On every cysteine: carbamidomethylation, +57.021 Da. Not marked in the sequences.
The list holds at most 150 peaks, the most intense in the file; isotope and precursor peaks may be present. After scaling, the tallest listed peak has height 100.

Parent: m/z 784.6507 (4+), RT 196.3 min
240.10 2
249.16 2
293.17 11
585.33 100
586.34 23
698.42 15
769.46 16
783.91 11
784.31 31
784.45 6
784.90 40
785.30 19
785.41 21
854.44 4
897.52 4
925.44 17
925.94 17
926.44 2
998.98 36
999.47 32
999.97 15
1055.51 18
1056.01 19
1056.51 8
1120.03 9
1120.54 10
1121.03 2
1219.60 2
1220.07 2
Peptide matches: {"KTIDIFYGSGTQAHNTDFIEQALPAIER": "90%"}
Mods: none | Chemical formula: C140H215N37O45 | Calculated mass: 3134.5673 Da | Precursor error: +2.0 ppm | Explained intensity: 72% | Backbone bonds with an ion: 7 of 27 | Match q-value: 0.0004 | Precursor neutral mass: 3134.574 Da | Order not shown by the fragments: K1-D17, P24-R28
Labelled peaks: y5²⁺ at 293.17; y5 at 585.33; y5+i at 586.34; y6 at 698.42; y7 at 769.46; y8 at 897.52; b17²⁺ at 925.44; b17²⁺+i at 925.94; b17²⁺+2i at 926.44; b18²⁺ at 998.98; b18²⁺+i at 999.47; b18²⁺+2i at 999.97; b19²⁺ at 1055.51; b19²⁺+i at 1056.01; b19²⁺+2i at 1056.51; b20²⁺ at 1120.03; b20²⁺+i at 1120.54; b22²⁺ at 1219.60

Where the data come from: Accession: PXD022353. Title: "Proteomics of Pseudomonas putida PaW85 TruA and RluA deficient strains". The analysed material came from Pseudomonas putida KT2440. The sample: strain: PaW85 (KT2440 isogenic); material: whole cells; genotype: wild type; medium: M9 glucose + casamino acids; time: mid-log phase. Proteolysis was carried out with trypsin. The mass spectrometer used for acquisition was LTQ Orbitrap XL.